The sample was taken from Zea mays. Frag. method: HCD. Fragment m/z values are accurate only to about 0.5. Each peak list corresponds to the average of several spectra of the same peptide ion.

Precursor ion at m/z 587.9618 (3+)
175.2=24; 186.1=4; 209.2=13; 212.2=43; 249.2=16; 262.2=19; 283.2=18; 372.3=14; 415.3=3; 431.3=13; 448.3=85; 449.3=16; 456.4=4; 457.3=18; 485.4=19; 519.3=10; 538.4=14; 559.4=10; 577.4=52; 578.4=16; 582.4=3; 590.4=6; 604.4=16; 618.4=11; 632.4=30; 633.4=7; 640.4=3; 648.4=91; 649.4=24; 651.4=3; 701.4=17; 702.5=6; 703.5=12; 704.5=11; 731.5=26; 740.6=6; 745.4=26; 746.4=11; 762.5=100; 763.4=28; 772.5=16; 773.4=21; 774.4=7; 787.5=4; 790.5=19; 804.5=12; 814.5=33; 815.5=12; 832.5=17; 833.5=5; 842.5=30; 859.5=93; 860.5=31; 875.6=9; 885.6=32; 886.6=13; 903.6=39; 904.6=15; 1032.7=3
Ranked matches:
1. LYAHFVTAPNAEWSR | 99%
Calculated monoisotopic mass: 1760.8635 Da | Intensity explained: 74% | Cleavages seen: 11 of 14
What each peak is: y1+ 175.2 | a2+ 249.2 | y2+ 262.2 | y3-NH3+ 431.3 | y3+ 448.3 | y3+ 13C 449.3 | b4+ 485.4 | y4-H2O+ 559.4 | y4+ 577.4 | y4+ 13C 578.4 | p-H2O+++ 582.4 | a5+ 604.4 | b5+ 632.4 | b5+ 13C 633.4 | y5+ 648.4 | y5+ 13C 649.4 | a6+ 703.5 | b6+ 731.5 | y6-NH3+ 745.4 | y6-NH3+ 13C 746.4 | y6+ 762.5 | y6+ 13C 763.4 | b7-H2O+ 814.5 | b7-H2O+ 13C 815.5 | b7+ 832.5 | b7+ 13C 833.5 | y7+ 859.5 | y7+ 13C 860.5 | b8-H2O+ 885.6 | b8-H2O+ 13C 886.6 | b8+ 903.6 | b8+ 13C 904.6